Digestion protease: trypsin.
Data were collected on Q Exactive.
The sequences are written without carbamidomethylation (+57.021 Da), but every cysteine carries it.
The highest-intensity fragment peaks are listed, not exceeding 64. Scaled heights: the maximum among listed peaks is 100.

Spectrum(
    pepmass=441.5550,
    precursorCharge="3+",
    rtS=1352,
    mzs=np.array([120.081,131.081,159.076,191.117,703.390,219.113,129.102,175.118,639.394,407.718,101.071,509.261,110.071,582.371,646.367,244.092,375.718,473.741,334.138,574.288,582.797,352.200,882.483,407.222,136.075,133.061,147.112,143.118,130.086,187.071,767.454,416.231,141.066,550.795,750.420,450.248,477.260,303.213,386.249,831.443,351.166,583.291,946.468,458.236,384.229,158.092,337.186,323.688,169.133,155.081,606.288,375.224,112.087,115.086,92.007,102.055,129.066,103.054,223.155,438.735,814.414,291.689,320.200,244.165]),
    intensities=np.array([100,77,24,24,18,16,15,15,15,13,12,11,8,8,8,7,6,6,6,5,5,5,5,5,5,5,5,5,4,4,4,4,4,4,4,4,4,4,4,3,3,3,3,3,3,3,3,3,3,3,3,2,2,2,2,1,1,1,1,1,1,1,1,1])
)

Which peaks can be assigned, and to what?
101.071 = imm. Q, 112.087 = imm. R-NH3, 120.081 = imm. F, 131.081 = a2, 141.066 = b2-H2O, 155.081 = internal GP, 158.092 = y1-NH3, 159.076 = b2, 175.118 = y1, 187.071 = internal AD, 191.117 = internal AF-CO, 219.113 = internal AF, 244.092 = internal DQ, 291.689 = y5-CH4SO²⁺, 303.213 = y2, 320.200 = y6-CH4SO²⁺, 323.688 = y5²⁺, 334.138 = internal FAD, 352.200 = y6²⁺, 384.229 = y7-CH4SO²⁺, 386.249 = y3-CH4SO, 407.718 = y7-NH3²⁺, 416.231 = y7²⁺, 450.248 = y3, 473.741 = y8²⁺, 477.260 = y9-CH4SO²⁺, 509.261 = y9²⁺, 550.795 = y10-CH4SO²⁺, 574.288 = y10-NH3²⁺, 582.371 = y5-CH4SO, 582.797 = y10²⁺, 639.394 = y6-CH4SO, 646.367 = y5, 703.390 = y6, 767.454 = y7-CH4SO, 814.414 = y7-NH3, 831.443 = y7, 882.483 = y8-CH4SO, 946.468 = y8

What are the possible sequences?
SAFADQGPVM(+15.99)KR - 99%

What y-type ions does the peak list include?
y1, y2, y3, y5, y6, y7, y8, y9 and y10.